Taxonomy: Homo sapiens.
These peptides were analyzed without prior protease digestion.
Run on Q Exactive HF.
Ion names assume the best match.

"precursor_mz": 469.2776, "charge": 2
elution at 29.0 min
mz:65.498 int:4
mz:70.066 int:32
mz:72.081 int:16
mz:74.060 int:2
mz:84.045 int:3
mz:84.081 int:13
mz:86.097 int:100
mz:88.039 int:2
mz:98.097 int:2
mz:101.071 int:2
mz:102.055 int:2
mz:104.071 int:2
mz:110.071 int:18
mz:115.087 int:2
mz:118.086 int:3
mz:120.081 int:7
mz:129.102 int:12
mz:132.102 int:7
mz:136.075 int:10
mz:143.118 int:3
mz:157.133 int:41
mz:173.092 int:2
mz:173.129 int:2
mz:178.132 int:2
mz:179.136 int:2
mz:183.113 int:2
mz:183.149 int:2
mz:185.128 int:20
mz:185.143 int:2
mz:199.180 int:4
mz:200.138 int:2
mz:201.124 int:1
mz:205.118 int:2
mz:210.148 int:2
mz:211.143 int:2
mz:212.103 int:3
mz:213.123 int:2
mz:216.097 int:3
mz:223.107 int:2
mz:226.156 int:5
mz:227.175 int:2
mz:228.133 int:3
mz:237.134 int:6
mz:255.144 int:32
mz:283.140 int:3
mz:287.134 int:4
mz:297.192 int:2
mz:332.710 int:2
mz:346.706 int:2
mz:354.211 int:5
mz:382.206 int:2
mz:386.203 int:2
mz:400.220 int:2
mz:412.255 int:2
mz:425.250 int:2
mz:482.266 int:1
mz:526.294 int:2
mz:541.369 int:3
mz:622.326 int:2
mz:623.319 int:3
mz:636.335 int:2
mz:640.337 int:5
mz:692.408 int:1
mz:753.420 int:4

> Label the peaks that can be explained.
y1 (118.086), y2 (255.144), y3 (354.211), y4 (425.250), y5 (526.294), y6 (640.337), y7 (753.420), b2 (185.128), b4 (412.255), y2-H2O (237.134), y6-H2O (622.326), y6-NH3 (623.319), a2 (157.133), internal-TA (173.092), internal-LL-CO (199.180), internal-LN-CO (200.138), internal-NT (216.097), internal-LL (227.175), internal-LN (228.133), internal-NTA (287.134), internal-NTAV (386.203), internal-LNTA (400.220), imm(V) (72.081), imm(T) (74.060), imm(L/I) (86.097), imm(H) (110.071)

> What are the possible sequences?
ALLNTAVHV (prob. 99%)